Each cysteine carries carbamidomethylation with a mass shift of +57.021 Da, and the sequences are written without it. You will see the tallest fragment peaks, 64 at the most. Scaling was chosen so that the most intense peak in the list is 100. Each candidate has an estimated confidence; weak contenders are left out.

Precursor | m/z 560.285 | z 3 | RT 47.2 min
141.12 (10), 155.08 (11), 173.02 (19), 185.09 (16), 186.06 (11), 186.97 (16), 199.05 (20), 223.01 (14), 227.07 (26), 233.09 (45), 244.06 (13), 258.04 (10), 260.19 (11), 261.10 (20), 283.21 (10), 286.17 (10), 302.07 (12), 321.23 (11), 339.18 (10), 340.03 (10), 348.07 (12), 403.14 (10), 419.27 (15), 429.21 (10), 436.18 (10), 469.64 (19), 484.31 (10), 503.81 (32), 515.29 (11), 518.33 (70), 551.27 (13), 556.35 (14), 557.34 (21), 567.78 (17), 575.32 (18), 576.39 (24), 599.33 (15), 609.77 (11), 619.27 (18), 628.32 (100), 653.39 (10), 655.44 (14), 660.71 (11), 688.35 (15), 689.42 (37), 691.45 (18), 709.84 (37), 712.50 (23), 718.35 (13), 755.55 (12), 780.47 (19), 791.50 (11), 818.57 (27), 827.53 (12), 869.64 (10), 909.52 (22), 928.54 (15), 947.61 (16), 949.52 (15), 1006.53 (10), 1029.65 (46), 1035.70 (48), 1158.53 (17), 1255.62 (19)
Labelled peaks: 628.32 y10(2+), 1029.65 y8, 233.09 a2, 709.84 y11(2+), 712.50 y5, 261.10 b2, 1255.62 y10, 1158.53 y9, 599.33 y4, 928.54 y7, 419.27 y3-17 or y10(3+), 827.53 y6, 321.23 y2, 515.29 y8(2+), 155.08 y1, 436.18 y3, 484.31 b8(2+)
Best candidate: IFYPETTDIYDR[Label:13C(6)15N(4)]K[Label:13C(6)15N(2)] (99%)
Modifications: a heavy SILAC label on R12 and a heavy SILAC label on K13
Chemical formula: C65[13C]12H113N11[15N]6O24
Intensity explained: 34%
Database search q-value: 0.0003
Source protein: Ras GTPase-activating-like protein IQGAP1 (IQGAP1, P46940)
Protein positions: 131-143
Neutral mass: 1677.833 Da

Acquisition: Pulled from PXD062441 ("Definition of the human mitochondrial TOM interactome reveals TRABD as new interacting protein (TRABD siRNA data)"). Sampled organism(s): Homo sapiens. The sample: strain: HEK293 Flp-In T-REx; material: whole cell lysate; medium: SILAC DMEM high glucose with 10% dialyzed FBS; time: 72 h after siRNA transfection; silac mix: TRABD siRNA versus non-targeting siRNA. Protease for the digest: trypsin. Acquired on Orbitrap Ascend with HCD. Fragments were measured at unit resolution, so match them within 0.5 m/z.